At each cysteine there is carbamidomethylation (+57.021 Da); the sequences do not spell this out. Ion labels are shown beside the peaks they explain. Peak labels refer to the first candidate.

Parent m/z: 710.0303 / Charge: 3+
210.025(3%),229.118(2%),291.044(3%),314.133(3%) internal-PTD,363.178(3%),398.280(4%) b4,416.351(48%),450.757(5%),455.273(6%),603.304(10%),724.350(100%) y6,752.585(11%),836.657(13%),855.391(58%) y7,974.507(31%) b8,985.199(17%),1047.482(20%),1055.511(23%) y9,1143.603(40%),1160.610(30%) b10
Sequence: KGVIWFDQVSLMPTDTYK [fairly confident, 90%]
Elemental formula: C99H150N22O28S | Calculated mass: 2127.0711 Da | Error: -0.9 ppm | Cleavages seen: 6 of 17 | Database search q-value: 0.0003 | Measured neutral mass: 2127.069 Da | Residues the ladder does not order: K1-I4, W5-Q8, P13-K18

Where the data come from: The enzyme used for digestion was trypsin. The experiment used Q Exactive as its mass spectrometer.